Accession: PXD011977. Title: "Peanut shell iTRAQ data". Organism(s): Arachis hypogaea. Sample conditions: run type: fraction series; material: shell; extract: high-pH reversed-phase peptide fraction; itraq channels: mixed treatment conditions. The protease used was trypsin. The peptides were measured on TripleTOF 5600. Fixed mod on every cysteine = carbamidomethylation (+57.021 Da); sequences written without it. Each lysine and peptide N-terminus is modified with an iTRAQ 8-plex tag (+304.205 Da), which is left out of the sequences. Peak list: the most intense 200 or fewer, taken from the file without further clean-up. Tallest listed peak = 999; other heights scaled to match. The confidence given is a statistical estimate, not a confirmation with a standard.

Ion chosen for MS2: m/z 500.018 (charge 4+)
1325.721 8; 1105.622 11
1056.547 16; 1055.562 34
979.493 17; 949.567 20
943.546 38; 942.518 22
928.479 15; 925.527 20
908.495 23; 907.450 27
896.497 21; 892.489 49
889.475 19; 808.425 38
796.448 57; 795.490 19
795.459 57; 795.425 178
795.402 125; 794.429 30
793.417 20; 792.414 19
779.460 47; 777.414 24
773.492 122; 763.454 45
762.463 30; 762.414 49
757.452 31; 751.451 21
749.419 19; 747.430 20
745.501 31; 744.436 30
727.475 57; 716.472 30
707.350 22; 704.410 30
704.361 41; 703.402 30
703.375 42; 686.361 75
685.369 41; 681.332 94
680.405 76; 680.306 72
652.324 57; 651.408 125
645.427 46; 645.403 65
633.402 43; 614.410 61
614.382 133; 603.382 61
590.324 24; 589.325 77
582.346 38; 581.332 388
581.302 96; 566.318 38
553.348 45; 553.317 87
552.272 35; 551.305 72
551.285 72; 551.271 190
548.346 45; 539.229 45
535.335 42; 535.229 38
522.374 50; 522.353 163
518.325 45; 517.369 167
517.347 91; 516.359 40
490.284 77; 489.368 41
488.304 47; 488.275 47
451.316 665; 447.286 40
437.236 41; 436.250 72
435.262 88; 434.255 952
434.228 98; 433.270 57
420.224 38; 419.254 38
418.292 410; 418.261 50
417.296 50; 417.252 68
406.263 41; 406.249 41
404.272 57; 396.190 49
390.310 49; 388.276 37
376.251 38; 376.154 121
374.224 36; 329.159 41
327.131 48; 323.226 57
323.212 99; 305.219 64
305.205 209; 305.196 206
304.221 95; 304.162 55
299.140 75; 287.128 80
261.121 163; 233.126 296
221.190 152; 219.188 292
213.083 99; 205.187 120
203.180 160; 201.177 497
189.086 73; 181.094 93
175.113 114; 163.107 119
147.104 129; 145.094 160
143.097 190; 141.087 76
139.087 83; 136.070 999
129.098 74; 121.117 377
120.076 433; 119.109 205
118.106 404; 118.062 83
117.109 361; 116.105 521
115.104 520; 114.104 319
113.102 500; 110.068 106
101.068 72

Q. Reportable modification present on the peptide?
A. None.

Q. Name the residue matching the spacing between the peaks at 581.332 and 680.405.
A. Here the gap is 99.073, a match for valine (V) with its residue mass of 99.068.

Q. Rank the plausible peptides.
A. EFVDPYYQEAK, 99%

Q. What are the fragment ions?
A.
* 434.255 = b1
* 451.316 = y1
* 116.105 = reporter ion
* 115.104 = reporter ion
* 113.102 = reporter ion
* 118.106 = reporter ion
* 581.332 = b2
* 121.117 = reporter ion
* 117.109 = reporter ion
* 114.104 = reporter ion
* 119.109 = reporter ion
* 795.425 = b4
* 522.353 = y2
* 651.408 = y3
* 376.154 = internal-DPY
* 435.262 = b1 13C
* 680.405 = b3
* 892.489 = b5
* 779.460 = y4
* 633.402 = y3-H2O
* 406.263 = a1
* 1055.562 = b6
* 777.414 = b4-H2O
* 942.518 = y5

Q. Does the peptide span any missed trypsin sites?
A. Count: 0.